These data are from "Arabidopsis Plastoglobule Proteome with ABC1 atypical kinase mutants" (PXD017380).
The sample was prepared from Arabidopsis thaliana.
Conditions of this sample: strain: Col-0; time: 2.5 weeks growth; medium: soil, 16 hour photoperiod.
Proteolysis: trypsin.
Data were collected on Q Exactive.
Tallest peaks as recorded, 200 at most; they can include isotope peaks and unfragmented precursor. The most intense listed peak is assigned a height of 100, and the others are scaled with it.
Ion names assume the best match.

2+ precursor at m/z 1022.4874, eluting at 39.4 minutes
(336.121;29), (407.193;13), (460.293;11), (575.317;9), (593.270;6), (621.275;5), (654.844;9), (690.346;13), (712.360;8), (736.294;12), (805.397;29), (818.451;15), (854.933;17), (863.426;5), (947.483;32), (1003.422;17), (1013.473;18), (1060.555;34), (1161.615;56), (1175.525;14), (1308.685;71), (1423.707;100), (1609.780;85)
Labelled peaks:
- 460.293: y4
- 575.317: y5 +D
- 690.346: y6 +D
- 818.451: y7 +K
- 947.483: y8 +E
- 1060.555: y9 +I
- 1161.615: y10 +T
- 1308.685: y11 +F
- 654.844: y11^2
- 1423.707: y12 +D
- 712.360: y12^2
- 1609.780: y13 +W
- 805.397: y13^2
- 854.933: y14^2 +V
- 336.121: b3 +YGD
- 621.275: b5 +VW
- 736.294: b6 +D
- 593.270: a5
- 1013.473: precursor-H2O^2
Sequence: YGDVWDFTIEKDDIATR [confident]
PTMs: none
Formula: C92H134N22O31
Calculated mass: 2042.9585 Da
Backbone bonds with an ion: 11 of 16
Observed mass: 2042.960 Da